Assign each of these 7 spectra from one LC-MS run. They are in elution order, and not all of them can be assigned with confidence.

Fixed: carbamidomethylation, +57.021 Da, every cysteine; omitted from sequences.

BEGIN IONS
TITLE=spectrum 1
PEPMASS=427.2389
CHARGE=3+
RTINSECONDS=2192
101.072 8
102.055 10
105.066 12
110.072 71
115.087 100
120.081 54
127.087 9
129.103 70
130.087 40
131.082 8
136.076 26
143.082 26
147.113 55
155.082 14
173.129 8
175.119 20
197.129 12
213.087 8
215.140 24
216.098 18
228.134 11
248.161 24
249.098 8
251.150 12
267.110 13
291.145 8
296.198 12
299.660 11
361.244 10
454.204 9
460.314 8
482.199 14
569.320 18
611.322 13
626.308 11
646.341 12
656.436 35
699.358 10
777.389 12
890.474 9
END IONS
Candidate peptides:
* (carb)-VSQEHPVVLTK	almost certain, 99%
Explained peaks:
mz,ion
101.072,Imm-Q
102.055,Imm-E
110.072,Imm-H
115.087,a1
129.103,y1-H2O
130.087,y1-NH3
143.082,b1
147.113,y1
197.129,internal PV
215.140,internal LT
216.098,internal SQ
248.161,y2
249.098,internal EH-H2O
267.110,internal EH
296.198,internal PVV
361.244,y3
460.314,y4
482.199,internal SQEH
569.320,y10++
656.436,y6

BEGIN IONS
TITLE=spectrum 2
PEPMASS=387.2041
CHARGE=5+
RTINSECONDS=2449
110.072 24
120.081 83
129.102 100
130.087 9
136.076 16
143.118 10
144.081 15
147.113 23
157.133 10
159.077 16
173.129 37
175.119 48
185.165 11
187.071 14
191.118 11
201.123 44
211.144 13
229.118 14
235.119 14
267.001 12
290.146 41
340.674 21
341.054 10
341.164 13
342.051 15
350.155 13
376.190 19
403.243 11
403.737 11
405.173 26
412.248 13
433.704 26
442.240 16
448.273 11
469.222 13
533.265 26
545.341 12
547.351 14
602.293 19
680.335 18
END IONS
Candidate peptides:
* KVIPHFTATADAFKDDR	almost certain, 99%
Explained peaks:
mz,ion
110.072,Imm-H
120.081,Imm-F
159.077,internal AD-CO
175.119,y1
187.071,internal AD
211.144,b2-NH3
235.119,internal PH
290.146,y2
340.674,y5++
376.190,y6++
403.243,b7-H2O++
405.173,y3
412.248,b7++
433.704,y7++
469.222,y8++
533.265,y4
680.335,y5

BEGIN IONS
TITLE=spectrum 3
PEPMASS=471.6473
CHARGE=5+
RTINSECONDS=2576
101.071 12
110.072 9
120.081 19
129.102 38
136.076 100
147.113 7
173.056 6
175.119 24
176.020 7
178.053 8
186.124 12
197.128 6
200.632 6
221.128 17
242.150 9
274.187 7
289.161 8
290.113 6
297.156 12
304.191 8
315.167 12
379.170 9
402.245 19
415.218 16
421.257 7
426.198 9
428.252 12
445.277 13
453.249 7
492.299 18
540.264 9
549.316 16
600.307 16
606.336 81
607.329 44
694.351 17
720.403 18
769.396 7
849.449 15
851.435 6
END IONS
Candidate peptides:
* GKELQPGSHIQSDKEIDAFVR	almost certain, 99%
Explained peaks:
mz,ion
101.071,Imm-Q
110.072,Imm-H
120.081,Imm-F
175.119,y1
186.124,b2
274.187,y2
297.156,b3-H2O
315.167,b3
379.170,internal PGSH
421.257,y3
428.252,b4
492.299,y4
600.307,y16+++
607.329,y5
694.351,b19+++
720.403,y6
849.449,y7
851.435,y15++

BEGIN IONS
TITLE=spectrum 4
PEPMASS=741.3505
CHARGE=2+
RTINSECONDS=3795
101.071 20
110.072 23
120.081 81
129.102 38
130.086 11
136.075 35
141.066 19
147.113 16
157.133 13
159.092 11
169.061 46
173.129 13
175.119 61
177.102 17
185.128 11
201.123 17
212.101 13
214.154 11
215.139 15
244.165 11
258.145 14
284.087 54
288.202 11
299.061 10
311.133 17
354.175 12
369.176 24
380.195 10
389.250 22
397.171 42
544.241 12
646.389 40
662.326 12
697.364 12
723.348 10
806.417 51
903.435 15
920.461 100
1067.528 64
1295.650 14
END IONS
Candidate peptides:
* (ac)-SGDLFNCGSLTIR	highly likely, 90%
Explained peaks:
mz,ion
120.081,Imm-F
169.061,b2-H2O
173.129,internal SL-CO
175.119,y1
201.123,internal SL
215.139,internal LT
258.145,internal GSL
284.087,b3-H2O
288.202,y2
389.250,y3
397.171,b4-H2O
544.241,b5-H2O
646.389,y6
806.417,y7
903.435,y8-NH3
920.461,y8
1067.528,y9
1295.650,y11

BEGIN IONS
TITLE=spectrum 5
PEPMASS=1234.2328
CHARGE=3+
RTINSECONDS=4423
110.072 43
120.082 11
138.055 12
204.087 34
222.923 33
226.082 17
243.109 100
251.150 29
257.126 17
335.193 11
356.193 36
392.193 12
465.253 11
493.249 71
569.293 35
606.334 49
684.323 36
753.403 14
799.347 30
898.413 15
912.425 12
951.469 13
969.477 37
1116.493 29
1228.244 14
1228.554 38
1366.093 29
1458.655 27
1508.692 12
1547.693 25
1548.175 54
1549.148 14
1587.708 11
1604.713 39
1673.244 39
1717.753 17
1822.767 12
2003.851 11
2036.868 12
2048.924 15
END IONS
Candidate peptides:
* NQIHLFSEPQFQGHSQSFEETTSQIDDSFSTK isolated at M+1	about even, 45%
* NQIHLFSEPQFQGHSQ(deam)SFEETTSQIDDSFSTK	less likely, 25%
* NQIHLFSEPQFQ(deam)GHSQSFEETTSQIDDSFSTK	less likely, 10%
* NQIHLFSEPQ(deam)FQGHSQSFEETTSQIDDSFSTK	less likely, 5%
Explained peaks (first sequence):
mz,ion
110.072,Imm-H
120.082,Imm-F
226.082,b2-NH3
243.109,b2
251.150,internal IH
335.193,y3
356.193,b3
465.253,a4
493.249,b4
569.293,y5
606.334,b5
684.323,y6
753.403,b6
799.347,y7
912.425,y8
951.469,b8-H2O
969.477,b8
1228.244,prec-NH3+++
1228.554,y11
1366.093,y24++
1458.655,y13
1508.692,b26++
1547.693,y27++
1587.708,y14
1717.753,y15-NH3
2036.868,y18

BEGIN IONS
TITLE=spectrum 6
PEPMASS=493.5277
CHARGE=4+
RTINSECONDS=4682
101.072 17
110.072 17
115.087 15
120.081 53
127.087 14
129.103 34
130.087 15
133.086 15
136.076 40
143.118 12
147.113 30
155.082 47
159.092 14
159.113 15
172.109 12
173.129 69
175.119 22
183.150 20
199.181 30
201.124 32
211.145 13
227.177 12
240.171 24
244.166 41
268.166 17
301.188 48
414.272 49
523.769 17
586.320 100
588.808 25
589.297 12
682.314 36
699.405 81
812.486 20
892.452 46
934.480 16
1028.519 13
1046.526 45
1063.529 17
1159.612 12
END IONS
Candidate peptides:
* SLQDHTPLPGIIIGDIGPK	almost certain, 99%
Explained peaks:
mz,ion
101.072,Imm-Q
110.072,Imm-H
127.087,internal PG-CO
129.103,y1-H2O
130.087,y1-NH3
147.113,y1
155.082,internal PG
173.129,a2
183.150,internal PL-CO
199.181,internal II-CO
201.124,b2
211.145,internal PL
227.177,internal II
244.166,y2
268.166,internal LPG
301.188,y3
414.272,y4
523.769,b10++
586.320,y6
682.314,b6
699.405,y7
812.486,y8
892.452,b8
1028.519,b10-H2O
1046.526,b10
1159.612,b11

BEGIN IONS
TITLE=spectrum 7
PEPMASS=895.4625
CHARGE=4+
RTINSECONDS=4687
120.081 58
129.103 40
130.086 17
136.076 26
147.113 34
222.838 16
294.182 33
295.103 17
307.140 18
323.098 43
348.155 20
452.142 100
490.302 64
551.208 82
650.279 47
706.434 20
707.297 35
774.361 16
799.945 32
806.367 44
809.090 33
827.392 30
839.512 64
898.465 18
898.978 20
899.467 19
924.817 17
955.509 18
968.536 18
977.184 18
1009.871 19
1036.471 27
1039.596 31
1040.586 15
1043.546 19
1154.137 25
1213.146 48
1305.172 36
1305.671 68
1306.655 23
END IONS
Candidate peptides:
* EGHEVVGVFTVPDKDGKADPLGLEAEKDGVPVFK	about even, 60%
Explained peaks:
mz,ion
120.081,Imm-F
129.103,y1-H2O
130.086,y1-NH3
147.113,y1
294.182,y2
490.302,y4
799.945,y15++
809.090,y23+++
924.817,y26+++
1009.871,y29+++
1213.146,y23++

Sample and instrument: Derived from Homo sapiens. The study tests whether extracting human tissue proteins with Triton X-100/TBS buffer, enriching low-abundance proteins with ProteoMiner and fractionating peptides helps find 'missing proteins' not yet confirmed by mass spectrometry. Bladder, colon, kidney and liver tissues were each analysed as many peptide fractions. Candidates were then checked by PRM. Sample details: material: liver tissue; method: LC-MS/MS, Q Exactive HF. The proteins underwent trypsin digestion. Which fragmentation method? HCD.